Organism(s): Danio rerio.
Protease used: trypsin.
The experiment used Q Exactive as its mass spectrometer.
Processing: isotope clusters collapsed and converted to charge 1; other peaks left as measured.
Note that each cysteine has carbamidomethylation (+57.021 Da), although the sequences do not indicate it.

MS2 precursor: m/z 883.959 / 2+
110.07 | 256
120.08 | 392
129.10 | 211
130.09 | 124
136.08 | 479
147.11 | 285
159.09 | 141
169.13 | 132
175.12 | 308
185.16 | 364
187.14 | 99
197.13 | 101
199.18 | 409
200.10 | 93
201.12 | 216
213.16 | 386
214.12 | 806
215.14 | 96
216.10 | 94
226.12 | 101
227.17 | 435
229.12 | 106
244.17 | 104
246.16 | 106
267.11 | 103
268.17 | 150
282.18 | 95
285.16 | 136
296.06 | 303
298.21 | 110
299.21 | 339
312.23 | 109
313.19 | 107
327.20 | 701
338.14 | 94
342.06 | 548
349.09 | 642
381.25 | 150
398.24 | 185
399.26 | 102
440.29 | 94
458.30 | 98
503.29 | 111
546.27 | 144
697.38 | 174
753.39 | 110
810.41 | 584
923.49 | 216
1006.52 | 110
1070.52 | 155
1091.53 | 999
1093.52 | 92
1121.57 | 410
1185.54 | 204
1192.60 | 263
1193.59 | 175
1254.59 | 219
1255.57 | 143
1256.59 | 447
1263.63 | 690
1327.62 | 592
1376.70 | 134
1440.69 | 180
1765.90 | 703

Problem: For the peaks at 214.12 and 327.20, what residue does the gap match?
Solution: The gap comes to 113.08. The residue that fits is leucine or isoleucine (L/I), residue mass 113.08.

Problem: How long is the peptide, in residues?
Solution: It contains 18 residues.

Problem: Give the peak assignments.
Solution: imm. Y 136.08, y1 175.12, b3 214.12, y2 246.16, internal-IIA 298.21, a4 299.21, b4 327.20, b5 440.29, y5 503.29, b8 697.38, y7 753.39, y8 810.41, y9 923.49, y10-64 1006.52, y10 1070.52, y11 1185.54, y12 1256.59, y13-64 1263.63, y13 1327.62, y14 1440.69

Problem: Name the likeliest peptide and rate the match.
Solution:
- GGVIIAADM(+15.99)LGSYGSLAR [99%]

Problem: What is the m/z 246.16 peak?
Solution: m/z 246.16, ion y2, the last 2 residues (AR), charge 1+.

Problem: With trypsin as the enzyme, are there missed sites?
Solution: Missed sites: 0.